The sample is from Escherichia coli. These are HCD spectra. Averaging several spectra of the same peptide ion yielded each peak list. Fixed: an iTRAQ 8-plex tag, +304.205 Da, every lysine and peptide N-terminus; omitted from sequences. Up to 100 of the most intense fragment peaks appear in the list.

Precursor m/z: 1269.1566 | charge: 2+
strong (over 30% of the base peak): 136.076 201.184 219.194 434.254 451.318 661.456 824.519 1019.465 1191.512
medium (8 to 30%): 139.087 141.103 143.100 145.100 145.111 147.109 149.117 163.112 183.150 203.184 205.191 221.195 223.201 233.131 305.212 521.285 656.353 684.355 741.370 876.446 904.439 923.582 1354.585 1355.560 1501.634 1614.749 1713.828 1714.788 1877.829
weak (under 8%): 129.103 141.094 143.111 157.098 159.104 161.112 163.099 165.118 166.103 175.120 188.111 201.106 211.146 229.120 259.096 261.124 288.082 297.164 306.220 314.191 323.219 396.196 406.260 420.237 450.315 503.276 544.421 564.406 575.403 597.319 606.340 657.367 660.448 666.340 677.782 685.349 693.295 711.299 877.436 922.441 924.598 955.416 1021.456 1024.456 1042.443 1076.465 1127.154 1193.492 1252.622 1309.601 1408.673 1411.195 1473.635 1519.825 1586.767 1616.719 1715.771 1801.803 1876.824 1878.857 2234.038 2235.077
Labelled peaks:
mz,ion
451.318,y1 +K
564.406,y2 +I
661.456,y3 +P
824.519,y4 +Y
923.582,y5 +V
434.254,b1 +E
521.285,b2 +S
684.355,b3 +Y
741.370,b4 +G
904.439,b5 +Y
1019.465,b6 +N[Deamidated]
1076.465,b7 +G
1191.512,b8 +D
1354.585,b9 +Y
1501.634,b10 +F
1614.749,b11 +L
1713.828,b12 +V
1876.824,b13 +Y
503.276,b2-H2O
666.340,b3-H2O
406.260,a1
656.353,a3
876.446,a5
1473.635,a10
183.150,internal PI-CO
211.146,internal PI
233.131,internal YP-CO
261.124,internal YP
288.082,internal N[Deamidated]GD
136.076,imm(Y)
305.212,tag ion
306.220,tag ion+i
657.367,a3+i
685.349,b3+i
877.436,a5+i
924.598,y5+i
1877.829,b13+i
1878.857,b13+2i
Sequences that fit:
1. ESYGYN[Deamidated]GDYFLVYPIK - 99%
PTMs: deamidation on N6 | Molecular formula: C107[13C]14H173N23[15N]2O34 | Calculated monoisotopic mass: 2536.2987 Da | Matched intensity: 61% | Cleavages seen: 15 of 15 | Protein match: Biosynthetic arginine decarboxylase (speA, P21170) | Residues: 112-127 | Stretches of unproven order: none